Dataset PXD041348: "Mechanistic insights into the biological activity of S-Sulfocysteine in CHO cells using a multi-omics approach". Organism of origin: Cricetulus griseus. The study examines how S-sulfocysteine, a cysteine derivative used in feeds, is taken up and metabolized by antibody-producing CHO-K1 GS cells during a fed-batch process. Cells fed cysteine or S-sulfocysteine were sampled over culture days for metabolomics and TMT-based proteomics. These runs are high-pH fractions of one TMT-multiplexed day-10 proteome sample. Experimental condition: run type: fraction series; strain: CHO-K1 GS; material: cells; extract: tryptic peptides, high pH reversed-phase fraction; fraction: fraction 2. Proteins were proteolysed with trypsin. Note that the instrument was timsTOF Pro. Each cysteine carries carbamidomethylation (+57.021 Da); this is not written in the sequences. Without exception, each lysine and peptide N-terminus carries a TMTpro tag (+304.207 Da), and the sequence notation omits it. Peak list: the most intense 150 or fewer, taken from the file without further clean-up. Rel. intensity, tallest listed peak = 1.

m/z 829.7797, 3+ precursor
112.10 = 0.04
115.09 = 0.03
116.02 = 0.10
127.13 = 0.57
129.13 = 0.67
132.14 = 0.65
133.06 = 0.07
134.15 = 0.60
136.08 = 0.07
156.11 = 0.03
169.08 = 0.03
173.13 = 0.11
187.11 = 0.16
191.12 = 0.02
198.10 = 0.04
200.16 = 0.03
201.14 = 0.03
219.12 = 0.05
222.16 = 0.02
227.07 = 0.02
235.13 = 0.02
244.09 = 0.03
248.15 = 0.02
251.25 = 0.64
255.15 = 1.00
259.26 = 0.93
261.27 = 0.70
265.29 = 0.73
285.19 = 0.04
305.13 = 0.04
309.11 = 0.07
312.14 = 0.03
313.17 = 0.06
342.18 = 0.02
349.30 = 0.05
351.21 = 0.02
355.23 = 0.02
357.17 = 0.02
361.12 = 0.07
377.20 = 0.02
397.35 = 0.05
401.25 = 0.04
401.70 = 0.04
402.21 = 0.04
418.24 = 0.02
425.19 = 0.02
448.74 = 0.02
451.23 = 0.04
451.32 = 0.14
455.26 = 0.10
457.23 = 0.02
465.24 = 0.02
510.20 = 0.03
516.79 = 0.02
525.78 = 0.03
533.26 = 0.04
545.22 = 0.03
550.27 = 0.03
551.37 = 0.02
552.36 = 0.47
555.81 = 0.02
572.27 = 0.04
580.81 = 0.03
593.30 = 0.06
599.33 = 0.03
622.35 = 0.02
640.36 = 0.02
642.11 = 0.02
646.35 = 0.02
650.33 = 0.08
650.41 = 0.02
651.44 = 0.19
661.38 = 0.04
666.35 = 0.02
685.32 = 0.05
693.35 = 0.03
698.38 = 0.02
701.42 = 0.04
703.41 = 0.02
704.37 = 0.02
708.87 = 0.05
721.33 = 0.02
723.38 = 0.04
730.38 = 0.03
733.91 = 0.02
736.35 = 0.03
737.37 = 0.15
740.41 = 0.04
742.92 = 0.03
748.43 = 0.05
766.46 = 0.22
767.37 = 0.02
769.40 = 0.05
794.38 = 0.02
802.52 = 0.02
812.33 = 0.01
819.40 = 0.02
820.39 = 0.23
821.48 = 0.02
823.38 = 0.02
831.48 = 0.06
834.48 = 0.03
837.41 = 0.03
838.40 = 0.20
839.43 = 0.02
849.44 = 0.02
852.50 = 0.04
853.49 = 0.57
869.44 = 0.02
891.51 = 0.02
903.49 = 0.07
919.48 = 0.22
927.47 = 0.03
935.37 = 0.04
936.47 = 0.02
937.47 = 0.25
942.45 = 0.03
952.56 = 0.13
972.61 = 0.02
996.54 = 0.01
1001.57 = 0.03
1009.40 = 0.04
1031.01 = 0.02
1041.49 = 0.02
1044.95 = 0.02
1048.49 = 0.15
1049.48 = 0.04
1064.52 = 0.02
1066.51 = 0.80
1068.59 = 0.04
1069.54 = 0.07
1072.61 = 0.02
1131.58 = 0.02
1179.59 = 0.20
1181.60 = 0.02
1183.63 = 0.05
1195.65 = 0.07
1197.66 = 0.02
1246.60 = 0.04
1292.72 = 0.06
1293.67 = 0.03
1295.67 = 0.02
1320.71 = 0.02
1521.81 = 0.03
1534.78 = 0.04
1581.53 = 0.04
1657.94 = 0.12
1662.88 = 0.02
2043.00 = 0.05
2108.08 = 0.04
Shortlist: {"CQGSTVELLQDVSDVTK": 0.99}
Mods: only the fixed ones; Mass error: -0.4 ppm; Matched intensity: 43%; Bonds covered: 14 of 16; Neutral mass: 2486.317 Da
Fragment assignments: 451.32 -> y1; 552.36 -> y2; 651.44 -> y3; 766.46 -> y4; 853.49 -> y5; 952.56 -> y6; 1195.65 -> y8; 465.24 -> b1; 593.30 -> b2; 650.33 -> b3; 838.40 -> b5; 937.47 -> b6; 1066.51 -> b7; 1179.59 -> b8; 525.78 -> y7-NH3 2+; 820.39 -> b5-H2O; 1048.49 -> b7-H2O; 1049.48 -> b7-NH3; 355.23 -> int(LLQ); 127.13 -> reporter ion; 129.13 -> reporter ion; 132.14 -> reporter ion; 134.15 -> reporter ion